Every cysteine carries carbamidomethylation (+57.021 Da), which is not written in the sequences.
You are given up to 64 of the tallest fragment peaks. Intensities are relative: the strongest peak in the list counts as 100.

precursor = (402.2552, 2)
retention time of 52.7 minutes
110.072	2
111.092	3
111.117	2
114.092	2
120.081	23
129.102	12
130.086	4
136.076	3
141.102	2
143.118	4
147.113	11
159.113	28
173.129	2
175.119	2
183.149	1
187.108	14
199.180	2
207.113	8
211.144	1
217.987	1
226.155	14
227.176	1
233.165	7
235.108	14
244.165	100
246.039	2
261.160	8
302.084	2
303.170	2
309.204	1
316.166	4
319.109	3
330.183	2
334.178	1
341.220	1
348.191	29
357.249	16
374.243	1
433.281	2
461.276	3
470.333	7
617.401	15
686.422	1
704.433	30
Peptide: VSFLLPK
How sure: firm, 99%
Calculated mass: 802.4953 Da
Cleavages seen: 6 of 6
Organism: Mus musculus
Order taken from the database: none
Fragment annotation: 147.113 y1, 244.165 y2, 357.249 y3, 470.333 y4, 617.401 y5, 309.204 y5^2, 704.433 y6, 187.108 b2, 334.178 b3, 129.102 y1-18, 130.086 y1-17, 226.155 y2-18, 686.422 y6-18, 316.166 b3-18, 159.113 a2, 183.149 int. LP-28, 199.180 int. LL-28, 207.113 int. SF-28, 211.144 int. LP, 227.176 int. LL, 233.165 int. FL-28, 235.108 int. SF, 261.160 int. FL, 330.183 int. SFL-18, 348.191 int. SFL, 374.243 int. FLL, 461.276 int. SFLL, 120.081 immonium F

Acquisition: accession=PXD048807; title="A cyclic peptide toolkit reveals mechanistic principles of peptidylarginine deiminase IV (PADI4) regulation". Sample species: Mus musculus. Recorded for this sample: strain: E14 mouse embryonic stem cells; material: cell lysate; genotype: stable expression of human PADI4; extract: cyclic peptide pull-down. Protease for the digest: trypsin. MS2 spectra: HCD, acquired on Q Exactive.